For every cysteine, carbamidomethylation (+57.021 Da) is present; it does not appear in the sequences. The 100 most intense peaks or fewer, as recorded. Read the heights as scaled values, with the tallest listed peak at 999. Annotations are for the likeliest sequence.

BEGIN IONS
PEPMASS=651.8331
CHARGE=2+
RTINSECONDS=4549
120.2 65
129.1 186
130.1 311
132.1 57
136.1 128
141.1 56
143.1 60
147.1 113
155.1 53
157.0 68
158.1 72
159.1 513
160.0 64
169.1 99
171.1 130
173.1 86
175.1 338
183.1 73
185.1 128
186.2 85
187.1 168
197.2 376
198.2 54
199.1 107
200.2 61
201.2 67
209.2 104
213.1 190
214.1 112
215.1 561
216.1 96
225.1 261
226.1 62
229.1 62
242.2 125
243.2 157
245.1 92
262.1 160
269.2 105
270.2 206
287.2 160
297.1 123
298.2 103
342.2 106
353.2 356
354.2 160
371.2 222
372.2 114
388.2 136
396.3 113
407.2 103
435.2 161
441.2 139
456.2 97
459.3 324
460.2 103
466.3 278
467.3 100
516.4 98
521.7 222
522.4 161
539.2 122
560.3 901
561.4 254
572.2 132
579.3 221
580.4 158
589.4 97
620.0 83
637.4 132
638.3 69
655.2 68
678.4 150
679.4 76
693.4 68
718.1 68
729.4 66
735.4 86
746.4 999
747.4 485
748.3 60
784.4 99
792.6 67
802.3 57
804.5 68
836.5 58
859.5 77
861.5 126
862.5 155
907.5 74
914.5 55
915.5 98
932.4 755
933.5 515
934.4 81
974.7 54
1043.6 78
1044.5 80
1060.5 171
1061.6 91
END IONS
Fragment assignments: 157.0: y1-H2O; 158.1: y1-NH3; 159.1: immonium W; 175.1: y1; 215.1: a2; 225.1: b2-H2O; 243.2: b2; 353.2: b3-H2O; 371.2: b3 or y3-NH3; 388.2: y3; 459.3: y4; 460.2: y4 M+1; 539.2: b4-H2O; 560.3: y5; 561.4: y5 M+1; 729.4: y6-NH3; 746.4: y6; 747.4: y6 M+1; 914.5: y7-H2O; 915.5: b7; 932.4: y7; 933.5: y7 M+1; 1060.5: y8; 1061.6: y8 M+1
Proposed peptides:
  ELQWWTANVR, 0.99
Elemental formula: C60H87N17O16
Monoisotopic mass: 1301.6517 Da
Mass error: -0.0 ppm
Explained intensity: 47%
Backbone bonds with an ion: 7 of 9
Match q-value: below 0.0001
Observed mass: 1301.652 Da
Stretches of unproven order: E1-L2, N8-V9

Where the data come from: The sample comes from Mycolicibacterium smegmatis. Experimental condition: material: whole cells; medium: Middlebrook 7H9; time: mid-exponential phase (OD600 0.8); genotype: wild type. Cleaved with trypsin. Instrument of acquisition: Orbitrap Fusion. Low-resolution MS/MS; allow 0.5 m/z on fragment masses.